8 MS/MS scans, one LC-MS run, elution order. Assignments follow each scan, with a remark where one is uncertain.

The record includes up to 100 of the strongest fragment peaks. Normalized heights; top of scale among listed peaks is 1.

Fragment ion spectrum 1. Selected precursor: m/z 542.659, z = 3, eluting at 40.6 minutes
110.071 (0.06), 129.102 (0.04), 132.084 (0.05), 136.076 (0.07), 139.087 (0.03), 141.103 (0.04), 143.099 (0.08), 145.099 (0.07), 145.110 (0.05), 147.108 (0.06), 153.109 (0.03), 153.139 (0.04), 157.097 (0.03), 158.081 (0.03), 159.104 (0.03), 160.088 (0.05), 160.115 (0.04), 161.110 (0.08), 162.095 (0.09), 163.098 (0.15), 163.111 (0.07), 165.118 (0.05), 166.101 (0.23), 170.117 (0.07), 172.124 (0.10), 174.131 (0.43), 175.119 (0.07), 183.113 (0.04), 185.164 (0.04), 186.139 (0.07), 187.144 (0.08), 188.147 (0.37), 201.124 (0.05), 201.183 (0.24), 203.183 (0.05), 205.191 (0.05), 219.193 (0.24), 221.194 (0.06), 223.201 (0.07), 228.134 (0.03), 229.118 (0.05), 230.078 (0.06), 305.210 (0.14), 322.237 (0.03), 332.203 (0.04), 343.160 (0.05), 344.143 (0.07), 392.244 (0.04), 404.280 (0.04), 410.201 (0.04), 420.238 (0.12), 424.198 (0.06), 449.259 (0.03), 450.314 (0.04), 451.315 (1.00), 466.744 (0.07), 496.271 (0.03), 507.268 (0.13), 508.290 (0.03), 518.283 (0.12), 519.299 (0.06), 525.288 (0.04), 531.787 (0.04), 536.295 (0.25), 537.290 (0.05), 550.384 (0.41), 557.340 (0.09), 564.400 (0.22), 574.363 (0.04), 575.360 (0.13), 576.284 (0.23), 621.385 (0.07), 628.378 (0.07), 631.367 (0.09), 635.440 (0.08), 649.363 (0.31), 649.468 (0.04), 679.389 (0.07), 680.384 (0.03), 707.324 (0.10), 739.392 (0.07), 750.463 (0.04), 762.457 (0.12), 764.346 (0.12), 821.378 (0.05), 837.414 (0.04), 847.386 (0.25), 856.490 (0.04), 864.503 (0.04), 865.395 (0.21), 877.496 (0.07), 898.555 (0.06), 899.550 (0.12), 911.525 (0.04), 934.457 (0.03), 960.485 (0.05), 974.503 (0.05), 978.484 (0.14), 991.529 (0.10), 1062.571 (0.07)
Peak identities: 305.210 is whole tag, 343.160 is internal LNN[+0.9840], 392.244 is b(1), 449.259 is b(2), 451.315 is y(1), 508.290 is a(3), 518.283 is b(3)-H2O, 536.295 is b(3), 564.400 is y(2), 631.367 is b(4)-H2O, 635.440 is y(3), 750.463 is y(4), 762.457 is b(5), 864.503 is y(5), 974.503 is b(7)-NH3, 991.529 is b(7), 1062.571 is b(8)
Putative peptide: [+304.2054]-SGSLLNN[+0.9840]AIK[+304.2054] [moderate, 70%]; or [+304.2054]-SGSLLN[+0.9840]NAIK[+304.2054] [very low, 30%]
Protein: Pregnancy zone protein (LOC506828, F1MJK3)

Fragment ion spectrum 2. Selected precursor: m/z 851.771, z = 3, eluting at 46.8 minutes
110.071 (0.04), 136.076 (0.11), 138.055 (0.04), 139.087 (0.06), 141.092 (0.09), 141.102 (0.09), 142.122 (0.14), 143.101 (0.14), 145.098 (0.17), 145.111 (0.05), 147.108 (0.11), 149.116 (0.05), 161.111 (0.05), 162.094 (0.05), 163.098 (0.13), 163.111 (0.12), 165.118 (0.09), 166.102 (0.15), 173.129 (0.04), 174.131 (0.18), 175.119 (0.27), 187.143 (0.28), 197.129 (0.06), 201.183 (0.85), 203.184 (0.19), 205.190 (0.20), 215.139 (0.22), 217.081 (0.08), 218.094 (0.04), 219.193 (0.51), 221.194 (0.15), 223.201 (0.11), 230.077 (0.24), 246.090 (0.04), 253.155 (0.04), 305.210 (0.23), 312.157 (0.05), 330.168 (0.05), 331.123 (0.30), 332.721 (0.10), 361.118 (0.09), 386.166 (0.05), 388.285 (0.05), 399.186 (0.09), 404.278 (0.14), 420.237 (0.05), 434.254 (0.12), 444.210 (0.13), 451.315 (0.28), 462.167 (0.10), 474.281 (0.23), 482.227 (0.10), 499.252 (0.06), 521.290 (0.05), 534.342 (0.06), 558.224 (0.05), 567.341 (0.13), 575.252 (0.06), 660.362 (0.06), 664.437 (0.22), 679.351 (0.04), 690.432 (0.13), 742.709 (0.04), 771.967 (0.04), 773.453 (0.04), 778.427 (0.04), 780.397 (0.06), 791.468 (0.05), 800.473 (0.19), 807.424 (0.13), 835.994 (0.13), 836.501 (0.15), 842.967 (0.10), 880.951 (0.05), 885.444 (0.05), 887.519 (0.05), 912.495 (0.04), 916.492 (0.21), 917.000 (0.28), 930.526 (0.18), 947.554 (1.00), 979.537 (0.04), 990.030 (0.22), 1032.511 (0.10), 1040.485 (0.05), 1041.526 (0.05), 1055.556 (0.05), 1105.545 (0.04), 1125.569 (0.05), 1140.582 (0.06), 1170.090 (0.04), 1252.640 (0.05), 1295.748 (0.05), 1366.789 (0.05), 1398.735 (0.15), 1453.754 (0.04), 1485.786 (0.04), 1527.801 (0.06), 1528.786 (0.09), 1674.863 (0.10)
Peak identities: 136.076 is immonium Y, 175.119 is y(1), 187.143 is a(2), 197.129 is b(2)-H2O, 215.139 is b(2), 305.210 is whole tag, 312.157 is b(3)-H2O, 330.168 is b(3), 331.123 is internal TDN, 332.721 is y(3)²⁺, 361.118 is internal DNM, 444.210 is b(4), 462.167 is internal TDNM, 474.281 is y(6)²⁺, 558.224 is b(5)-NH3, 575.252 is b(5), 664.437 is y(3), 690.432 is y(7)²⁺, 771.967 is y(8)²⁺, 780.397 is y(15)³⁺, 791.468 is y(9)-H2O²⁺, 800.473 is y(9)²⁺, 835.994 is y(10)²⁺, 836.501 is y(10)²⁺ 13C, 916.492 is y(11)²⁺, 917.000 is y(11)²⁺ 13C, 930.526 is y(6)-NH3, 947.554 is y(6), 990.030 is y(12)²⁺, 1055.556 is y(13)²⁺, 1170.090 is y(15)²⁺
Putative peptide: ITDNMFC[+58.0055]AGYK[+304.2054]PGEGK[+304.2054]R [high, 90%]
Protein: Prothrombin (F2, P00735)

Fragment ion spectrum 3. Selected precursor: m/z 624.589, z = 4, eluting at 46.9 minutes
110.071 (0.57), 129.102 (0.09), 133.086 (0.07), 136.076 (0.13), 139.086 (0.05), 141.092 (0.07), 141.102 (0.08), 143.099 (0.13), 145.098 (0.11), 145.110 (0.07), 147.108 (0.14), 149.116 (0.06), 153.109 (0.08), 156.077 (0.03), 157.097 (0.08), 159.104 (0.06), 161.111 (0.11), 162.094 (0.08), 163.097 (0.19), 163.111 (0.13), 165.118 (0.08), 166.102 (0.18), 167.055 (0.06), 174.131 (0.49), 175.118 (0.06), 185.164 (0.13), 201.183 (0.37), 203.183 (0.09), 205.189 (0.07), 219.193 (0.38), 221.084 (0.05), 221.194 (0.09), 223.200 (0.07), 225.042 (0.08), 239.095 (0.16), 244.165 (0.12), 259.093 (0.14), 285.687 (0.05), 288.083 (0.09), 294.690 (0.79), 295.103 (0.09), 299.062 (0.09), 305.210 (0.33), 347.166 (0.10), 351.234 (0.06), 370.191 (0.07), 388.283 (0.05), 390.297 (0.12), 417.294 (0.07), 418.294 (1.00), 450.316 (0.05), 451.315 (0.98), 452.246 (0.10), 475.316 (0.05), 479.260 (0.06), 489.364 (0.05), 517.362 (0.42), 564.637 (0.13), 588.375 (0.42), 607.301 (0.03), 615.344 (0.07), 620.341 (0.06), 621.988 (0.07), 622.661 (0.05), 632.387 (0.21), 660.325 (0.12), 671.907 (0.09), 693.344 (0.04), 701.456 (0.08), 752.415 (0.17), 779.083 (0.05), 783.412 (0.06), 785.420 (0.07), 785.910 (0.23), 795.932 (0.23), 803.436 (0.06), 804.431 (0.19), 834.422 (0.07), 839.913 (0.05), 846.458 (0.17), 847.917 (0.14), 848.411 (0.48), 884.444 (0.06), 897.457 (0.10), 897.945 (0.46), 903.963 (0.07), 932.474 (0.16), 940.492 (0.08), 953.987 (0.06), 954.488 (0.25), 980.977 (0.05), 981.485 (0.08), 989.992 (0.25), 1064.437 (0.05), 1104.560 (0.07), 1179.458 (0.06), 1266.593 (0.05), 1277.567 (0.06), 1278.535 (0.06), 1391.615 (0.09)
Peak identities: 110.071 is immonium H, 288.083 is internal N[+0.9840]GD, 294.690 is y(2)²⁺, 305.210 is whole tag, 351.234 is y(3)²⁺, 390.297 is a(1), 418.294 is b(1), 451.315 is y(1), 479.260 is internal EVLH, 489.364 is a(2), 517.362 is b(2), 564.637 is y(12)³⁺, 588.375 is y(2), 620.341 is precursor-NH3⁴⁺, 621.988 is y(14)³⁺, 632.387 is b(3), 660.325 is y(15)³⁺, 671.907 is y(9)²⁺, 693.344 is y(16)³⁺, 701.456 is y(3), 752.415 is y(10)²⁺, 795.932 is y(11)²⁺, 804.431 is b(5), 846.458 is y(12)²⁺, 848.411 is b(13)²⁺, 897.945 is b(14)²⁺, 903.963 is y(13)²⁺, 932.474 is y(14)²⁺, 954.488 is b(15)²⁺, 980.977 is y(15)-H2O²⁺, 981.485 is y(15)-NH3²⁺, 989.992 is y(15)²⁺
Putative peptide: [+304.2054]-LVN[+0.9840]GDTSC[+58.0055]SGRLEVLHK[+304.2054] [high, 90%]
Protein: CD5 molecule like (CD5L, A6QNW7)

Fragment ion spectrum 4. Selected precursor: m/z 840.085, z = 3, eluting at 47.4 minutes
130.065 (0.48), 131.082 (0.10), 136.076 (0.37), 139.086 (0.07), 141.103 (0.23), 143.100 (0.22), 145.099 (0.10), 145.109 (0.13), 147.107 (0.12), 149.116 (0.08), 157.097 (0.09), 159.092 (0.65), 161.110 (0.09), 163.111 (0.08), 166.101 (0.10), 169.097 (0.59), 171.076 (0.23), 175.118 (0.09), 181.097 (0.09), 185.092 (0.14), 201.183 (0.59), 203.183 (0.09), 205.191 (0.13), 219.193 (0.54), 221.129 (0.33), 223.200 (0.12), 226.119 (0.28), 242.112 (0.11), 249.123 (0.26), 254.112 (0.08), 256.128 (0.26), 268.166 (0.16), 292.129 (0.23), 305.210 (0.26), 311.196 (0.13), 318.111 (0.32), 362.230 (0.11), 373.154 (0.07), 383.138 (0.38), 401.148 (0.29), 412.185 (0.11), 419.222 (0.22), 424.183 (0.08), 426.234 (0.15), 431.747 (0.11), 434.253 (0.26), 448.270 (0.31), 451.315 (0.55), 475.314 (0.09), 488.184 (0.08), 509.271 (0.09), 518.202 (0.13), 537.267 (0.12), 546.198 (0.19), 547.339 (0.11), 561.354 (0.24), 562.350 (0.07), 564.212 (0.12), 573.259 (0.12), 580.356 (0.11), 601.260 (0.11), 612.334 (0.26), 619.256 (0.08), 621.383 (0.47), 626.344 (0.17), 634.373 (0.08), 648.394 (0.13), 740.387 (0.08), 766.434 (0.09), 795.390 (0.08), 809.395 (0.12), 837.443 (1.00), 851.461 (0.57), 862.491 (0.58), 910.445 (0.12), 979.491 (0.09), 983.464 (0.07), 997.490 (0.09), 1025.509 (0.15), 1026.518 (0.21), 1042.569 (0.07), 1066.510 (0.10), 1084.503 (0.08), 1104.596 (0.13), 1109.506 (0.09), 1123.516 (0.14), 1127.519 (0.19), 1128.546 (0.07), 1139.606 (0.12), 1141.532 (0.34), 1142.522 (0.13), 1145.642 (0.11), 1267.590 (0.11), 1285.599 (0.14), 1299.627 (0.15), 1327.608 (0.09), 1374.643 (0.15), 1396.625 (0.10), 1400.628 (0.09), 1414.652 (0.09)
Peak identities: 159.092 is immonium W, 256.128 is internal SPA, 268.166 is internal PAV, 305.210 is whole tag, 419.222 is y(4)²⁺, 448.270 is b(1), 451.315 is y(1), 561.354 is b(2), 612.334 is y(2), 648.394 is b(3), 740.387 is y(3), 809.395 is b(4), 837.443 is y(4), 910.445 is b(5), 997.490 is b(6), 1066.510 is b(7)-H2O, 1084.503 is b(7), 1104.596 is y(7), 1123.516 is b(8)-H2O, 1141.532 is b(8), 1327.608 is b(9), 1396.625 is b(10)-H2O, 1414.652 is b(10)
Putative peptide: [+304.2054]-E[+14.0157]LSC[+58.0055]TSSGWSPAVPQC[+58.0055]K[+304.2054] [low, 40%]

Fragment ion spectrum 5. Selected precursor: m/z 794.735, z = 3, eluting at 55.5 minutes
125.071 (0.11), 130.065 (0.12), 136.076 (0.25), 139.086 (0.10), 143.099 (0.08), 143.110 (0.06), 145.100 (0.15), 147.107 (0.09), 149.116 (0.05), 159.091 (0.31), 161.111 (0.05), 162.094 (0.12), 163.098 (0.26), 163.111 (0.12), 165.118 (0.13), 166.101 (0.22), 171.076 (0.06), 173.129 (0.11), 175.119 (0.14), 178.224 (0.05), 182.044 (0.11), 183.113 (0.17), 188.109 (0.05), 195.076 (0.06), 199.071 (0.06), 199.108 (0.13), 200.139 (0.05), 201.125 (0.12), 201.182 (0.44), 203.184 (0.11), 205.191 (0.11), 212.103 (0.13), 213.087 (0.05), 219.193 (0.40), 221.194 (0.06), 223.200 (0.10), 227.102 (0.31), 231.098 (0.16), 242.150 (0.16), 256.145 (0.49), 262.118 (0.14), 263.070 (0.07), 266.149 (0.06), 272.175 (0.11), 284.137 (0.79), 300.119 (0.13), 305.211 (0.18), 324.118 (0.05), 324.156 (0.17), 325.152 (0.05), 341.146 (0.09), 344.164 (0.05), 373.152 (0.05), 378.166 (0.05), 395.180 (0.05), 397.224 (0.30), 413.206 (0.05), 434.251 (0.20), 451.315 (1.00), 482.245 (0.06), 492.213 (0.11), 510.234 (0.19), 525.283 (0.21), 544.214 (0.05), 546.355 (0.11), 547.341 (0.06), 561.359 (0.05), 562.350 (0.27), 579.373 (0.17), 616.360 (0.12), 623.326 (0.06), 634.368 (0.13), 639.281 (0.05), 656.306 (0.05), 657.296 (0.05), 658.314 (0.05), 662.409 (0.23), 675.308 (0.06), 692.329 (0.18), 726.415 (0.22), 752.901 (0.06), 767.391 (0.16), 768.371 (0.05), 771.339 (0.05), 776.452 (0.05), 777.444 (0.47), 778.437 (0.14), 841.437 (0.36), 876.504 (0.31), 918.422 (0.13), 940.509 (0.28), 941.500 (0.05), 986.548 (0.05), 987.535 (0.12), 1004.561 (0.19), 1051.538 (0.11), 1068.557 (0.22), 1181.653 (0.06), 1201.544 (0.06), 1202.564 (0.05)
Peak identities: 159.091 is immonium W, 173.129 is a(2), 183.113 is b(2)-H2O, 201.125 is b(2), 305.211 is whole tag, 324.156 is internal PEP, 341.146 is internal NPE, 378.166 is internal TEF, 397.224 is internal PWI, 413.206 is b(4)-H2O, 451.315 is y(1), 492.213 is internal TEFN, 510.234 is internal PEPW, 525.283 is internal PWIQ, 562.350 is y(2)-NH3, 579.373 is y(2), 675.308 is b(6)-NH3, 692.329 is b(6), 726.415 is y(3), 777.444 is y(4)-CH4SO, 841.437 is y(4), 918.422 is b(8), 940.509 is y(5), 1051.538 is y(6)-NH3, 1068.557 is y(6), 1181.653 is y(7), 1201.544 is b(10)
Putative peptide: LSTEFNPEPWIQVDM[+15.9949]QK[+304.2054] [very high, 99%]
Chemical formula: C100[13C]7H164N25[15N]O33S
Cleavages seen: 10 of 16
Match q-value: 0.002
Protein: Coagulation factor V (F5, Q28107)
Residues whose order the peaks leave open: L1-S2, T3-N6, P7-E8, P9-W10

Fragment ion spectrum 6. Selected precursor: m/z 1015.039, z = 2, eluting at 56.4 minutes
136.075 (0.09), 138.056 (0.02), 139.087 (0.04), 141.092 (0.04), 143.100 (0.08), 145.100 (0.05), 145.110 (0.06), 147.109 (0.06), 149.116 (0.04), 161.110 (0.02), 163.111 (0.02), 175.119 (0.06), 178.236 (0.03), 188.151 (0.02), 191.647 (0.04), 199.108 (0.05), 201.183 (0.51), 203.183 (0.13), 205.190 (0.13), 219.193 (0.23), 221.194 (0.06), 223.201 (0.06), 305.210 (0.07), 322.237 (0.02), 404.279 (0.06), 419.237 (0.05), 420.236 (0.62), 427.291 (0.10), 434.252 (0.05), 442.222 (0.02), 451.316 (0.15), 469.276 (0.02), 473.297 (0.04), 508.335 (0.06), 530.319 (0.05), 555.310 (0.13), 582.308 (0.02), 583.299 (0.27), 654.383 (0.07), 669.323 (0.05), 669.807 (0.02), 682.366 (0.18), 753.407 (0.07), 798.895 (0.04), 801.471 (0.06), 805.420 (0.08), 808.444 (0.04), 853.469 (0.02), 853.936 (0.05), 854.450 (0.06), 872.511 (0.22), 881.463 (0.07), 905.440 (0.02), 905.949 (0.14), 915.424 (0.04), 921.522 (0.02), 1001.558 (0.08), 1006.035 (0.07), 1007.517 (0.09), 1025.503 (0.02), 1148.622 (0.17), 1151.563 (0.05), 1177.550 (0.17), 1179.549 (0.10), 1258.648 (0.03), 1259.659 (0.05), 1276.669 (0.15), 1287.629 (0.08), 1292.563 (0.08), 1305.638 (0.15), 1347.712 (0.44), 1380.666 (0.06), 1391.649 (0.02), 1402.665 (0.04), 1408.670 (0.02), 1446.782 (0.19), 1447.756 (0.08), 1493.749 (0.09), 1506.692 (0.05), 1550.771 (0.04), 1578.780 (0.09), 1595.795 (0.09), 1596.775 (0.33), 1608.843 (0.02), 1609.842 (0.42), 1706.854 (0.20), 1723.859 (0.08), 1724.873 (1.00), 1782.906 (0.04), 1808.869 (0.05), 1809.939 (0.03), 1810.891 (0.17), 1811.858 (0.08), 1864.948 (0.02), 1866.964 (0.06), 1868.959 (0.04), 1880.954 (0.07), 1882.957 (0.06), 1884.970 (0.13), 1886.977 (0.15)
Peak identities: 136.075 is immonium Y, 305.210 is whole tag, 420.236 is b(1), 451.316 is y(1), 508.335 is y(2), 555.310 is a(2), 583.299 is b(2), 654.383 is a(3), 682.366 is b(3), 753.407 is b(4), 805.420 is y(12)²⁺, 853.469 is a(5), 881.463 is b(5), 1001.558 is y(7), 1006.035 is precursor-H2O²⁺, 1148.622 is y(8), 1151.563 is a(7), 1179.549 is b(7), 1258.648 is y(9)-H2O, 1259.659 is y(9)-NH3, 1276.669 is y(9), 1347.712 is y(10), 1380.666 is a(10), 1391.649 is b(10)-NH3, 1408.670 is b(10), 1446.782 is y(11), 1550.771 is a(12), 1578.780 is b(12), 1609.842 is y(12)
Putative peptide: [+304.2054]-DYVAQFEASALGK[+304.2054] with a sodium ion in place of a proton (+21.982 Da); the site is not settled [high, 90%]
Protein: Apolipoprotein A-I (APOA1, P15497)

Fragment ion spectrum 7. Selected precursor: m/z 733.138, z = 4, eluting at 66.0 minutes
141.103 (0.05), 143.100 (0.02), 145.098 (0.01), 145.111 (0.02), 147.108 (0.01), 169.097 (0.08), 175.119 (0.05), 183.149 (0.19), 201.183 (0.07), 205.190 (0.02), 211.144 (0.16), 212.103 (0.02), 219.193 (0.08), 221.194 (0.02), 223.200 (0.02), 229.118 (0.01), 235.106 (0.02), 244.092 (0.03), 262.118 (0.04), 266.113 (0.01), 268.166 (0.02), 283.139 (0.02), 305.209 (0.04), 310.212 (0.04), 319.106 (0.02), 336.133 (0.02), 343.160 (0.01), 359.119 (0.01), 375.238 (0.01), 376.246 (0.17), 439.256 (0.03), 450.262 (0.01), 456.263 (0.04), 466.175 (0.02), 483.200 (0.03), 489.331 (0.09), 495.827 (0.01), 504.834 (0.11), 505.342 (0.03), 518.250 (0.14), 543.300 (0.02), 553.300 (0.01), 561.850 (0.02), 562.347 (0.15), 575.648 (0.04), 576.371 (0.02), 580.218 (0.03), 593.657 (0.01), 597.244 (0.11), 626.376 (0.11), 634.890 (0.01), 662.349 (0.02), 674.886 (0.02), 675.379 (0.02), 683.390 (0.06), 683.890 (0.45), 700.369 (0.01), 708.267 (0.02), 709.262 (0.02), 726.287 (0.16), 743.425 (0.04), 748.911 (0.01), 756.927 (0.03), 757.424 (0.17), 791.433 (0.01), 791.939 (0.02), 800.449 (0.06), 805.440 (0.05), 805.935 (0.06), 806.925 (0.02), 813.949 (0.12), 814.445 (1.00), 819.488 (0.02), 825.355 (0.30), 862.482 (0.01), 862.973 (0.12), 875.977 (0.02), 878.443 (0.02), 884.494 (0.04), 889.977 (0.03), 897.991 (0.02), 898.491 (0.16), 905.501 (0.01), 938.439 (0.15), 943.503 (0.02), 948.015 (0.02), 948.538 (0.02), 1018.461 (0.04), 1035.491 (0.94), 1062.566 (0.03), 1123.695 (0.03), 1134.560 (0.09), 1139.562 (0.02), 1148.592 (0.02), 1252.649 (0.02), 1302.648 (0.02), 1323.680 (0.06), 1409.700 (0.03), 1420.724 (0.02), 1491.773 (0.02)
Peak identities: none
Putative peptide: unknown

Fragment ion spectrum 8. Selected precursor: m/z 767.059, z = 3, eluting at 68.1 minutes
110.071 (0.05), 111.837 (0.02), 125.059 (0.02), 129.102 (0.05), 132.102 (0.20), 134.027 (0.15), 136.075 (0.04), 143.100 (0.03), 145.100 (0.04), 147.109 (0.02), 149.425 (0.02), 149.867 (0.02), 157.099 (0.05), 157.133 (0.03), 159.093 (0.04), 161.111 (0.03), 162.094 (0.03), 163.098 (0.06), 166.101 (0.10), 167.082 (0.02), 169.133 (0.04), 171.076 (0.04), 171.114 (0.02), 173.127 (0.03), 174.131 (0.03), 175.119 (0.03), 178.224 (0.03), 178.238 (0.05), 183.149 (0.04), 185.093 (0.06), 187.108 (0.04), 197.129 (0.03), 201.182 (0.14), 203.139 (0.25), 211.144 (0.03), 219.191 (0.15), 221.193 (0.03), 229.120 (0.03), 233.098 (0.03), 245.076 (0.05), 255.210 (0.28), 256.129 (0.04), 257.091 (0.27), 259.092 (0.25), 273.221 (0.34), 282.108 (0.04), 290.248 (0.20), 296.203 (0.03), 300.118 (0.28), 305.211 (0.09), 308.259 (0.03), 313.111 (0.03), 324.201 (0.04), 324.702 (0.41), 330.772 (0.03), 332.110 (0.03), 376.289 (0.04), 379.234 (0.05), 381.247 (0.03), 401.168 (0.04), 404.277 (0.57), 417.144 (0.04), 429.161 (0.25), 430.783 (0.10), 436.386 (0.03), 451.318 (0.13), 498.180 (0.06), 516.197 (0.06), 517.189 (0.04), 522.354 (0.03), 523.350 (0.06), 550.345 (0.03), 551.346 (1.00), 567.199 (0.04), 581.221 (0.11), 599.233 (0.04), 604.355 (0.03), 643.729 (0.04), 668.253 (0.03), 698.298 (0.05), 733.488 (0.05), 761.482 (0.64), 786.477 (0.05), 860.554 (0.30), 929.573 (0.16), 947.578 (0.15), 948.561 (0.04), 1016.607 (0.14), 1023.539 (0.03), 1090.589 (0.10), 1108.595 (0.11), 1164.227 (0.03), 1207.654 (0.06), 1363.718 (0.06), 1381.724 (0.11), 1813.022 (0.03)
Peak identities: 132.102 is y(1), 203.139 is y(2), 282.108 is internal PSD-H2O, 300.118 is internal PSD, 305.211 is whole tag, 376.289 is a(1), 404.277 is b(1), 429.161 is internal PSDE, 523.350 is a(2), 551.346 is b(2), 733.488 is a(4), 761.482 is b(4), 860.554 is b(5), 929.573 is b(6)-H2O, 947.578 is b(6), 1090.589 is b(7)-H2O, 1108.595 is b(7), 1207.654 is b(8), 1363.718 is b(10)-H2O, 1381.724 is b(10)
Putative peptide: [+304.2054]-VFPLVSC[+58.0055]VSSPSDESTVAL [high, 90%]

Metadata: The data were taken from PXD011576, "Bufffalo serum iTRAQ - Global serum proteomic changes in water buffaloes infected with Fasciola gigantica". Biological source: Bos taurus. The study examines how infection with the liver fluke Fasciola gigantica changes the serum proteome of water buffaloes, in search of diagnostic biomarkers. Infected and mock-infected buffaloes were sampled at 3, 42 and 70 days post-infection, and pooled serum samples were compared by iTRAQ 8-plex labelling. Selected proteins were then validated by PRM. Sample conditions: material: serum; extract: abundant protein depletion (ProteoMiner), tryptic peptides. The digest was prepared with trypsin. Instrument used: LTQ Orbitrap. Fragmentation used: HCD.